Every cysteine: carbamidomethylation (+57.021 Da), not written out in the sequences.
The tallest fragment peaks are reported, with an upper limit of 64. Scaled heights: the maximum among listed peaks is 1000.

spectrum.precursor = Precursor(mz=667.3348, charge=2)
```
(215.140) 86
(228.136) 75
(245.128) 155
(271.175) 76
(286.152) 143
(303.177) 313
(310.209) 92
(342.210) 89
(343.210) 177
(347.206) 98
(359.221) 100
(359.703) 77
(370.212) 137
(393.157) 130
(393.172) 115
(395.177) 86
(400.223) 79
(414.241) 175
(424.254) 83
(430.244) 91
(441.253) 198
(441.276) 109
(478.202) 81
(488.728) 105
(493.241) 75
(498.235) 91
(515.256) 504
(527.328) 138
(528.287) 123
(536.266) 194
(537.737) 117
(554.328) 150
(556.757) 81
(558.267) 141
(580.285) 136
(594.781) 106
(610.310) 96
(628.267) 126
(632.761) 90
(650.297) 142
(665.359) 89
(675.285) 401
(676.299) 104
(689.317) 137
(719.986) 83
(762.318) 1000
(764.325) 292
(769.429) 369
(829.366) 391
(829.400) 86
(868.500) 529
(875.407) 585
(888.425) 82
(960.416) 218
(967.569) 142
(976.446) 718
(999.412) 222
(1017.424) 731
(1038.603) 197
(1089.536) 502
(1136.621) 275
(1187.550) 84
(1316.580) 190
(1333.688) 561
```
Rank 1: MILTLSCPDQR - 99%
Mods: only the fixed ones
Formula: C55H96N16O18S2
Error: +1.5 ppm
Intensity explained: 38%
Taxon: Caulobacter vibrioides
Precursor neutral mass: 1332.655 Da
Stretches of unproven order: M1-I2, P8-D9, Q10-R11
Fragment ions: 245.13 = b2 | 286.15 = y2-NH3 | 303.18 = y2 | 441.25 = b4-H2O | 488.73 = y8 2+ | 498.24 = y4-NH3 | 515.26 = y4 | 536.27 = y9-H2O 2+ | 554.33 = b5-H2O | 675.29 = y5 | 762.32 = y6 | 875.41 = y7 | 976.45 = y8 | 1089.54 = y9

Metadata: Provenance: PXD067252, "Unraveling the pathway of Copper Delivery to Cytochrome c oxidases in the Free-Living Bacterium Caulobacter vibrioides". Organism of origin: Caulobacter vibrioides NA1000. Proteins were proteolysed with trypsin. Source instrument: timsTOF Pro.